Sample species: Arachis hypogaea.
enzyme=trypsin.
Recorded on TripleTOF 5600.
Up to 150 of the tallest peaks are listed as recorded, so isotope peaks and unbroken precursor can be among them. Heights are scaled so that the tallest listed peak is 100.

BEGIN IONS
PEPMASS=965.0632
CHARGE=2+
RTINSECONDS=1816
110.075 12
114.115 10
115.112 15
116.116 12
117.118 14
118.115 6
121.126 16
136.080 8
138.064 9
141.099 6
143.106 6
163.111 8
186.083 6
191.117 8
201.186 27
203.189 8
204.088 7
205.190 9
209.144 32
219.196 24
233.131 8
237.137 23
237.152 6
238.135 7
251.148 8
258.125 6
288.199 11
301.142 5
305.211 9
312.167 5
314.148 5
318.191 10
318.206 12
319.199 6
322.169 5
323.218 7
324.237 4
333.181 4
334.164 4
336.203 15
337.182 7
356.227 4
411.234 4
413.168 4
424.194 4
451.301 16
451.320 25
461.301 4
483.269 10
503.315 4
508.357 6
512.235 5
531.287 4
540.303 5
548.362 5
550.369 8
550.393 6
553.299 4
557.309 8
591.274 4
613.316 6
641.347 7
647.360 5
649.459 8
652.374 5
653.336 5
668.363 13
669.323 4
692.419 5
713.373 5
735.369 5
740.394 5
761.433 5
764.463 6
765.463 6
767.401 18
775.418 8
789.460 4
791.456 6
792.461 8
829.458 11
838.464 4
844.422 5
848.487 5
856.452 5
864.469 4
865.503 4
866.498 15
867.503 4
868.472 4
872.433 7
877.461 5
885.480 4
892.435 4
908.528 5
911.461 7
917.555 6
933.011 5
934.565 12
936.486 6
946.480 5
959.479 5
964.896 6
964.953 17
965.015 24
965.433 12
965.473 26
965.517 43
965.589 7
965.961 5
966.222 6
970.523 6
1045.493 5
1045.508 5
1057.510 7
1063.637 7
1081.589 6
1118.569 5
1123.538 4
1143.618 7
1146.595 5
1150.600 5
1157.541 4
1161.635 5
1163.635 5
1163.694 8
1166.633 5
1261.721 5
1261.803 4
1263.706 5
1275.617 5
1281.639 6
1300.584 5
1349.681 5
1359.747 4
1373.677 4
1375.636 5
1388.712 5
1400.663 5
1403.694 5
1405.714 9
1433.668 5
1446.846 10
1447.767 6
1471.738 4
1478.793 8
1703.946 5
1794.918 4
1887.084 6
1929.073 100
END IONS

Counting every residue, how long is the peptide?
The peptide is 15 residues long.

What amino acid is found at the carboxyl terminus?
Lysine (K)

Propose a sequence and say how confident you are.
1) HVVFGQVVEGLDVVK[iTRAQ8plex] [0.99]

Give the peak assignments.
451.320 y1; 550.393 y2; 649.459 y3; 1063.637 y7; 1446.846 y11; 237.137 b2; 336.203 b3; 483.269 b4; 540.303 b5; 668.363 b6; 866.498 b8; 1478.793 b14; 917.555 y6-NH3; 318.191 b3-H2O; 848.487 b8-H2O; 209.144 a2; 110.075 imm. H; 114.115 reporter; 115.112 reporter; 116.116 reporter; 117.118 reporter; 118.115 reporter; 867.503 b8 13C

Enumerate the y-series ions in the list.
y1, y2, y3, y7 and y11.

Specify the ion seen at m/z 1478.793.
Peak m/z 1478.793 -> b14: the first 14 residues (HVVFGQVVEGLDVV), charge 1+.

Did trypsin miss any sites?
Missed sites: 0.

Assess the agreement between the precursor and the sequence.
The m/z should be 965.0592 in theory, so the error is +4.2 ppm.